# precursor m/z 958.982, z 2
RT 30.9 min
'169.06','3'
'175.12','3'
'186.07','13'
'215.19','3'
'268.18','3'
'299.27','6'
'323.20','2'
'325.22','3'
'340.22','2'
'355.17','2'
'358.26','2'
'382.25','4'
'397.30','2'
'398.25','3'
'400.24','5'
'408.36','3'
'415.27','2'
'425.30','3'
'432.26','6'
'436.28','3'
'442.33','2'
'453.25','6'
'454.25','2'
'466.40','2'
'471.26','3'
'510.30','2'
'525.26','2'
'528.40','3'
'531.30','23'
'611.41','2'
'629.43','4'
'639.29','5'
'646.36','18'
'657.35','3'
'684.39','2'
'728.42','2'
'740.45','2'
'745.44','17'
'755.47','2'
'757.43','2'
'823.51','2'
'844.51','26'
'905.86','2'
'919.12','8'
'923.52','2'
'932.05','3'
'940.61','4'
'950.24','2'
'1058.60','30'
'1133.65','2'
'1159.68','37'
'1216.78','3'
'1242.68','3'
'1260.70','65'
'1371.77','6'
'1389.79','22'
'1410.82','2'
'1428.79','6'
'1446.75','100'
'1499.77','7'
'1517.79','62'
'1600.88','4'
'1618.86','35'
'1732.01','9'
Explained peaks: 175.12 y1, 432.26 y3, 531.30 y4, 646.36 y5, 745.44 y6, 844.51 y7, 1058.60 y9, 1159.68 y10, 1260.70 y11, 1389.79 y12, 1446.75 y13, 1517.79 y14, 1618.86 y15, 1732.01 y16, 186.07 b2, 299.27 b3, 400.24 b4, 471.26 b5, 528.40 b6, 657.35 b7, 415.27 y3-NH3, 728.42 y6-NH3, 1242.68 y11-H2O, 1371.77 y12-H2O, 1428.79 y13-H2O, 1499.77 y14-H2O, 1600.88 y15-H2O, 169.06 b2-NH3, 382.25 b4-H2O, 453.25 b5-H2O, 510.30 b6-H2O, 639.29 b7-H2O, 740.45 b8-H2O, 940.61 b10-H2O, 950.24 parent-H2O 2+
Candidate: GQLTAGETTVDVVDVQER [near certain, 99%]
Modified residues: none; Formula: C79H133N23O32; Cleavages seen: 14 of 17; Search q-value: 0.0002; Order taken from the database: G1-Q2, V10-D11, Q16-E17

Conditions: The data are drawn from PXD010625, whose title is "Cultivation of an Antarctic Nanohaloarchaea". Sample details: run type: fraction series; organism: Candidatus Nanohaloarchaeum antarcticus with Halorubrum lacusprofundi (enrichment co-culture); material: cells (whole cell protein extract); extract: SDS-PAGE gel slice, in-gel trypsin digest; fraction: gel slice 95-175 kDa. Proteins were digested with trypsin. Spectrometer: Orbitrap Fusion Lumos. Fragment tolerance: 0.5 m/z.